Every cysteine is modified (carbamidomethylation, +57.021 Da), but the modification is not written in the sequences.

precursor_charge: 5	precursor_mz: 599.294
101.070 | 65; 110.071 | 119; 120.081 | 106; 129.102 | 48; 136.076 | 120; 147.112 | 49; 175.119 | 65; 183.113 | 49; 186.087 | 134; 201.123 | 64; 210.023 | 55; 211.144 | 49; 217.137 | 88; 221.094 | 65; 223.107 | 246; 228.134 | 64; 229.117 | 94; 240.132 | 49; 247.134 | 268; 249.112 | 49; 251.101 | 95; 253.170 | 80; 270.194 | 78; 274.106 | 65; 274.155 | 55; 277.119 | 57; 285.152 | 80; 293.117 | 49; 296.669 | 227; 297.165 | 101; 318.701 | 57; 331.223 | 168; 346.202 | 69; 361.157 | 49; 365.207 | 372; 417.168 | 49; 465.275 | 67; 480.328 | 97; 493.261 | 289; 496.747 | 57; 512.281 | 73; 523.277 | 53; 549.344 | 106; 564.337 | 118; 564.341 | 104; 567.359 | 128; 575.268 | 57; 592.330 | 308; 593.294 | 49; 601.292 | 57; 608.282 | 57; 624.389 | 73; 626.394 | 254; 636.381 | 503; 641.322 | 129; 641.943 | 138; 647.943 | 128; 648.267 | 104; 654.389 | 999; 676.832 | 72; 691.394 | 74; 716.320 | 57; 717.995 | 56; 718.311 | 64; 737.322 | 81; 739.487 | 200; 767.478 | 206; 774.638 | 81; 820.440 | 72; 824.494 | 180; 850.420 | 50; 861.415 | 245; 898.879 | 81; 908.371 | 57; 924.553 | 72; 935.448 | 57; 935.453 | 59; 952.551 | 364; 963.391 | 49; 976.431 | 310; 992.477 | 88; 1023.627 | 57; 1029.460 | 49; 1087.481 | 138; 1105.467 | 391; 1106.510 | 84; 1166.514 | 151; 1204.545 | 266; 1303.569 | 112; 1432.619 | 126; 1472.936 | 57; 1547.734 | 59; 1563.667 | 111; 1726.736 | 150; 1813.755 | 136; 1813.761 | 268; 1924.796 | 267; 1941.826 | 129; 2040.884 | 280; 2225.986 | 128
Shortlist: {"IRPISSIGQVQSYMEHHCHNATDRR": "99%"}
Mods: only the fixed ones; Bond coverage: 18 of 24; Residues whose order the peaks leave open: I1-R2, P3-I4, C18-A21, T22-D23
What each peak is: 654.389 [b6]; 636.381 [b6-H2O]; 952.551 [b9]; 2040.884 [y16]; 1813.761 [y14]; 1924.796 [y15-NH3]; 1204.545 [y20-H2O²⁺]; 626.394 [a6]; 223.107 [internal SY-CO]; 767.478 [b7]; 824.494 [b8]; 331.223 [y2]; 1166.514 [y9]; 1726.736 [y13]; 186.087 [internal GQ]; 1941.826 [y15]; 567.359 [b5]; 647.943 [y15³⁺]; 2225.986 [y18]; 1432.619 [y11]; 136.076 [imm. Y]; 110.071 [imm. H]; 1303.569 [y10]; 1563.667 [y12]; 549.344 [b5-H2O]; 480.328 [b4]; 251.101 [internal SY]; 898.879 [y14-NH3²⁺]; 253.170 [b2-NH3]; 270.194 [b2]; 101.070 [imm. Q]; 175.119 [y1]; 201.123 [internal IS]; 228.134 [internal QV]; 318.701 [b6-H2O²⁺]; 274.155 [y4²⁺]; 183.113 [internal IS-H2O]; 211.144 [internal PI]; 1029.460 [y8]

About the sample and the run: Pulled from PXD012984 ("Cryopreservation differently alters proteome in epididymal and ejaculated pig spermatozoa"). The sample under study is from Sus scrofa domesticus. Recorded for this sample: material: spermatozoa. Digestion enzyme: trypsin. MS/MS acquired on TripleTOF 5600.